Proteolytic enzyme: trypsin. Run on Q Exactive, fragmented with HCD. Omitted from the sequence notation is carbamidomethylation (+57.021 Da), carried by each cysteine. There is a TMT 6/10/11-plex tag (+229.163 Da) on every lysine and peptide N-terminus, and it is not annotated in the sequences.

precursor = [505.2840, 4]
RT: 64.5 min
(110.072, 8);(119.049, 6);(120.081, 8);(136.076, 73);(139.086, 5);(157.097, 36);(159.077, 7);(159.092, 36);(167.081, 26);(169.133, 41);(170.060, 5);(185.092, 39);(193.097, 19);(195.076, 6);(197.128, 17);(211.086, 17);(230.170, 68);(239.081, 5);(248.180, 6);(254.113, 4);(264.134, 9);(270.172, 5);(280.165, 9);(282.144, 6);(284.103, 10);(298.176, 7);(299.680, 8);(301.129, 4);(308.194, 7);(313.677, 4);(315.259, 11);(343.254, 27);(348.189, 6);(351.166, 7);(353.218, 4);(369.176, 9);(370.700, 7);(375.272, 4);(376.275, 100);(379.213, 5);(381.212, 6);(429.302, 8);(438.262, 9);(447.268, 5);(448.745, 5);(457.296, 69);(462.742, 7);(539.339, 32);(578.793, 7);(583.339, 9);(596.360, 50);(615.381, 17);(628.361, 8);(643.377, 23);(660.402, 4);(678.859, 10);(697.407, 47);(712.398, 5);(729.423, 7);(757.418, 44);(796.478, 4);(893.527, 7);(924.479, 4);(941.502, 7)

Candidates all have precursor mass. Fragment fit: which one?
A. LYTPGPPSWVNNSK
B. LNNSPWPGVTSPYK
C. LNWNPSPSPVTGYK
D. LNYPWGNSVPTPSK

Answer C: LNWNPSPSPVTGYK. Tally of matched b and y ions: 2 for A, 6 for B, 13 for C and 3 for D.

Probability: 0.99
Peak assignments: 376.275 is y1+, 539.339 is y2+, 270.172 is y2++, 596.360 is y3+, 697.407 is y4+, 796.478 is y5+, 893.527 is y6+, 447.268 is y6++, 343.254 is b1+, 457.296 is b2+, 643.377 is b3+, 757.418 is b4+, 941.502 is b6+, 438.262 is y6-H2O++, 924.479 is b6-NH3+, 315.259 is a1+, 429.302 is a2+, 615.381 is a3+, 729.423 is a4+, 157.097 is internal PS-CO, 159.077 is internal TG, 167.081 is internal PS-H2O, 169.133 is internal PV-CO, 185.092 is internal PS, 197.128 is internal PV, 264.134 is internal PSP-H2O, 280.165 is internal PVT-H2O, 282.144 is internal PSP, 298.176 is internal PVT, 301.129 is internal NW, 369.176 is internal PSPS, 381.212 is internal PSPV, 136.076 is imm. Y, 159.092 is imm. W, 230.170 is intact tag